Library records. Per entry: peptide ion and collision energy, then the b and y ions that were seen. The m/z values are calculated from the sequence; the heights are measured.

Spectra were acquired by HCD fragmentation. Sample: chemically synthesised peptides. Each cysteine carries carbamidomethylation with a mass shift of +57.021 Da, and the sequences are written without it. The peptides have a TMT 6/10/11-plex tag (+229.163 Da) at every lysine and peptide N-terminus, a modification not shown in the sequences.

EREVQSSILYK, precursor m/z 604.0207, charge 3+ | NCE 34
  Mz: 539.339 int: 100 id: y2
  Mz: 652.423 int: 67 id: y3
  Mz: 376.276 int: 50 id: y1
  Mz: 523.277 int: 50 id: b7 2+
  Mz: 579.819 int: 50 id: b8 2+
  Mz: 636.361 int: 33 id: b9 2+

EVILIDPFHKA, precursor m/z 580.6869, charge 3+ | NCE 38
  Mz: 684.449 int: 100 id: b4
  Mz: 912.560 int: 98 id: b6
  Mz: 292.690 int: 94 id: y3 2+
  Mz: 447.313 int: 91 id: y2
  Mz: 584.372 int: 80 id: y3
  Mz: 414.750 int: 67 id: y5 2+
  Mz: 458.281 int: 51 id: b2
  Mz: 828.493 int: 31 id: y5
  Mz: 366.224 int: 24 id: y4 2+
  Mz: 359.213 int: 22 id: b1
  Mz: 731.440 int: 20 id: y4
  Mz: 797.533 int: 19 id: b5
  Mz: 472.264 int: 10 id: y6 2+
  Mz: 943.520 int: 8 id: y6
  Mz: 1156.682 int: 5 id: b8
  Mz: 641.890 int: 2 id: y9 2+
  Mz: 647.374 int: 2 id: b9 2+
  Mz: 1009.613 int: 2 id: b7

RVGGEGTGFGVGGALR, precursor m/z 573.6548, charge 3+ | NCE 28
  Mz: 629.373 int: 100 id: y7
  Mz: 473.283 int: 95 id: y5
  Mz: 716.381 int: 83 id: b14 2+
  Mz: 623.841 int: 78 id: b11 2+
  Mz: 364.716 int: 65 id: b5 2+
  Mz: 545.796 int: 63 id: b9 2+
  Mz: 175.119 int: 62 id: y1
  Mz: 772.923 int: 54 id: b15 2+
  Mz: 472.262 int: 36 id: b8 2+
  Mz: 443.751 int: 30 id: b7 2+
  Mz: 572.352 int: 30 id: y6
  Mz: 652.351 int: 26 id: b12 2+
  Mz: 680.862 int: 26 id: b13 2+
  Mz: 833.463 int: 24 id: y9
  Mz: 776.441 int: 22 id: y8
  Mz: 991.532 int: 22 id: y11
  Mz: 393.227 int: 18 id: b6 2+
  Mz: 416.262 int: 15 id: y4
  Mz: 1147.606 int: 12 id: b10
  Mz: 388.724 int: 10 id: y8 2+

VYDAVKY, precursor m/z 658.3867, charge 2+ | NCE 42
  Mz: 607.329 int: 100 id: b3
  Mz: 329.239 int: 57 id: b1
  Mz: 678.366 int: 54 id: b4
  Mz: 539.339 int: 49 id: y2
  Mz: 709.445 int: 40 id: y4
  Mz: 777.434 int: 31 id: b5
  Mz: 987.535 int: 21 id: y6
  Mz: 492.302 int: 18 id: b2
  Mz: 638.407 int: 17 id: y3
  Mz: 824.472 int: 17 id: y5
  Mz: 567.850 int: 9 id: b6 2+

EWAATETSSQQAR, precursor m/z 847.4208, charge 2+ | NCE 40
  Mz: 359.213 int: 100 id: b1
  Mz: 175.119 int: 55 id: y1
  Mz: 545.292 int: 46 id: b2
  Mz: 616.329 int: 42 id: b3
  Mz: 687.366 int: 38 id: b4
  Mz: 1335.629 int: 26 id: y12
  Mz: 917.457 int: 22 id: b6
  Mz: 777.385 int: 21 id: y7
  Mz: 1078.512 int: 21 id: y10
  Mz: 1149.549 int: 21 id: y11
  Mz: 788.414 int: 18 id: b5
  Mz: 1007.475 int: 15 id: y9
  Mz: 246.156 int: 11 id: y2
  Mz: 374.215 int: 10 id: y3
  Mz: 589.305 int: 10 id: y5
  Mz: 1018.504 int: 10 id: b7
  Mz: 676.337 int: 9 id: y6
  Mz: 906.428 int: 9 id: y8
  Mz: 1105.536 int: 8 id: b8
  Mz: 502.273 int: 6 id: y4
  Mz: 1519.723 int: 6 id: b12

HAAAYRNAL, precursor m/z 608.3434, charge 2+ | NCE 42
  Mz: 580.340 int: 100 id: b4
  Mz: 849.458 int: 90 id: y8
  Mz: 367.229 int: 75 id: b1
  Mz: 509.303 int: 63 id: b3
  Mz: 438.266 int: 50 id: b2
  Mz: 450.256 int: 31 id: b6 2+
  Mz: 778.421 int: 26 id: y7
  Mz: 290.674 int: 25 id: b4 2+
  Mz: 743.404 int: 19 id: b5
  Mz: 473.283 int: 15 id: y4
  Mz: 203.139 int: 11 id: y2
  Mz: 542.796 int: 11 id: b8 2+
  Mz: 507.278 int: 10 id: b7 2+
  Mz: 707.383 int: 10 id: y6

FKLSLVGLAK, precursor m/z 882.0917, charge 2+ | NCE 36
  Mz: 376.276 int: 100 id: y1
  Mz: 617.418 int: 81 id: y4
  Mz: 1146.765 int: 63 id: b6
  Mz: 916.603 int: 56 id: y7
  Mz: 1047.697 int: 52 id: b5
  Mz: 447.313 int: 48 id: y2
  Mz: 734.497 int: 48 id: b2
  Mz: 847.581 int: 42 id: b3
  Mz: 1029.687 int: 39 id: y8
  Mz: 1387.908 int: 37 id: b9
  Mz: 716.487 int: 36 id: y5
  Mz: 1316.871 int: 36 id: b8
  Mz: 1203.786 int: 32 id: b7
  Mz: 934.613 int: 30 id: b4
  Mz: 693.976 int: 25 id: y9 2+
  Mz: 602.397 int: 18 id: b7 2+
  Mz: 694.458 int: 18 id: b9 2+
  Mz: 829.571 int: 18 id: y6
  Mz: 1386.945 int: 18 id: y9
  Mz: 377.239 int: 17 id: b1
  Mz: 658.939 int: 14 id: b8 2+
  Mz: 560.397 int: 13 id: y3
  Mz: 524.352 int: 8 id: b5 2+
  Mz: 573.886 int: 8 id: b6 2+

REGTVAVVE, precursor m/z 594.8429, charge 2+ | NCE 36
  Mz: 471.782 int: 100 id: b7 2+
  Mz: 422.248 int: 91 id: b6 2+
  Mz: 843.489 int: 38 id: b6
  Mz: 521.316 int: 32 id: b8 2+
  Mz: 942.557 int: 28 id: b7
  Mz: 247.129 int: 26 id: y2
  Mz: 148.060 int: 15 id: y1
  Mz: 386.729 int: 13 id: b5 2+
  Mz: 772.451 int: 5 id: b5
  Mz: 337.195 int: 3 id: b4 2+
  Mz: 673.383 int: 2 id: b4
  Mz: 1041.625 int: 2 id: b8
  Mz: 515.314 int: 1 id: b2
  Mz: 572.335 int: 1 id: b3

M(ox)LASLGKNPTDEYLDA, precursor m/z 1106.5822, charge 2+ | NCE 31
  Mz: 801.950 int: 100 id: b11 2+
  Mz: 1062.058 int: 73 id: b15 2+
  Mz: 948.003 int: 55 id: b13 2+
  Mz: 1004.545 int: 46 id: b14 2+
  Mz: 866.471 int: 43 id: b12 2+
  Mz: 645.386 int: 31 id: b8 2+
  Mz: 377.206 int: 26 id: b1
  Mz: 561.327 int: 20 id: b3
  Mz: 490.290 int: 15 id: b2
  Mz: 744.436 int: 15 id: b10 2+
  Mz: 761.443 int: 14 id: b5
  Mz: 923.399 int: 14 id: y8
  Mz: 648.359 int: 13 id: b4
  Mz: 1451.722 int: 11 id: y11
  Mz: 1289.765 int: 9 id: b8
  Mz: 1175.722 int: 6 id: b7
  Mz: 818.464 int: 4 id: b6
  Mz: 1037.442 int: 4 id: y9
  Mz: 693.913 int: 3 id: b9 2+
  Mz: 1394.700 int: 3 id: y10
  Mz: 1564.806 int: 3 id: y12
  Mz: 1651.838 int: 3 id: y13
  Mz: 1722.875 int: 3 id: y14
  Mz: 205.082 int: 2 id: y2
  Mz: 318.166 int: 2 id: y3
  Mz: 1835.959 int: 2 id: y15
  Mz: 481.229 int: 1 id: y4

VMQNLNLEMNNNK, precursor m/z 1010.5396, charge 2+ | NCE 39
  Mz: 329.239 int: 100 id: b1
  Mz: 702.381 int: 60 id: b4
  Mz: 460.279 int: 58 id: b2
  Mz: 376.276 int: 49 id: y1
  Mz: 588.338 int: 46 id: b3
  Mz: 929.508 int: 36 id: b6
  Mz: 849.445 int: 30 id: y5
  Mz: 490.319 int: 28 id: y2
  Mz: 718.405 int: 26 id: y4
  Mz: 604.362 int: 25 id: y3
  Mz: 815.465 int: 24 id: b5
  Mz: 1171.634 int: 19 id: b8
  Mz: 978.488 int: 18 id: y6
  Mz: 1042.592 int: 14 id: b7
  Mz: 1205.615 int: 13 id: y8
  Mz: 1091.572 int: 10 id: y7
  Mz: 1318.699 int: 7 id: y9
  Mz: 1302.675 int: 4 id: b9
  Mz: 1416.718 int: 4 id: b10
  Mz: 1432.742 int: 3 id: y10

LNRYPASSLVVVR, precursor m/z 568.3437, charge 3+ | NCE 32
  Mz: 665.888 int: 100 id: b10 2+
  Mz: 715.422 int: 84 id: b11 2+
  Mz: 175.119 int: 69 id: y1
  Mz: 616.353 int: 52 id: b9 2+
  Mz: 307.203 int: 49 id: b3 2+
  Mz: 927.562 int: 48 id: y9
  Mz: 764.956 int: 29 id: b12 2+
  Mz: 830.509 int: 20 id: y8
  Mz: 472.324 int: 17 id: y4
  Mz: 559.811 int: 16 id: b8 2+
  Mz: 1090.625 int: 16 id: y10
  Mz: 388.734 int: 15 id: b4 2+
  Mz: 672.440 int: 15 id: y6
  Mz: 464.285 int: 14 id: y9 2+
  Mz: 343.254 int: 10 id: b1
  Mz: 585.408 int: 9 id: y5
  Mz: 680.888 int: 8 id: y12 2+
  Mz: 373.256 int: 6 id: y3
  Mz: 472.779 int: 6 id: b6 2+
  Mz: 545.816 int: 6 id: y10 2+
  Mz: 274.187 int: 5 id: y2
  Mz: 293.208 int: 5 id: y5 2+
  Mz: 516.295 int: 5 id: b7 2+
  Mz: 457.297 int: 4 id: b2
  Mz: 623.867 int: 3 id: y11 2+
  Mz: 1231.700 int: 3 id: b9
  Mz: 437.261 int: 2 id: b5 2+
  Mz: 613.398 int: 2 id: b3